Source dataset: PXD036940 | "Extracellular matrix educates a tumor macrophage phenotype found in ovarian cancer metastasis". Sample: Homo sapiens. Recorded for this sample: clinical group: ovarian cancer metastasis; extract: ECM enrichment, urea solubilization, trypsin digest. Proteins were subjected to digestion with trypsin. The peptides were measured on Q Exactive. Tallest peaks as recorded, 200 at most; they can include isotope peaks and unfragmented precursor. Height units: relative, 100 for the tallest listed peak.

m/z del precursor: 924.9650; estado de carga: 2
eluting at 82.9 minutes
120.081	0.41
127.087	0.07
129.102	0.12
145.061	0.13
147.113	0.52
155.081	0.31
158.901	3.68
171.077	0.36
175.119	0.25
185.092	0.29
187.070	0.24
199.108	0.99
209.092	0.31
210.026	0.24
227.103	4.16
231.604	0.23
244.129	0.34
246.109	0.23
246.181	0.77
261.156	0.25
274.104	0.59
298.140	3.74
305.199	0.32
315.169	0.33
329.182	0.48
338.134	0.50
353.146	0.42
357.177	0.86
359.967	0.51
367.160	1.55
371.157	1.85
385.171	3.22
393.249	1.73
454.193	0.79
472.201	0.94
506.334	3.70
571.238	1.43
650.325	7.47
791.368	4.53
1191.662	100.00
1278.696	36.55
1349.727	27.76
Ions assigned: 1191.662 is y_11 | 1278.696 is y_12 | 1349.727 is y_13 | 227.103 is int EP | 298.140 is int PEA | 506.334 is y_4 | 385.171 is int PEAS | 371.157 is b_4 | 393.249 is y_3 | 571.238 is b_6 | 199.108 is int EP-CO | 472.201 is int PSADT | 246.181 is y_2 | 274.104 is b_3 | 147.113 is y_1 | 353.146 is b_4-H2O | 120.081 is immonium F | 209.092 is int EP-H2O | 185.092 is int SP | 187.070 is int GE | 246.109 is a_3 | 145.061 is b_2 | 129.102 is y_1-H2O
Assignment: SGEPEASPSADTTILFVK
Posterior probability: 90%
Close rivals: none found
Calculated mass: 1847.9153 Da
Share of listed intensity explained: 89%
Species: Homo sapiens
Termini: one end was not made by the enzyme
Order not fixed by the main ion series: S1-G2, P8-I14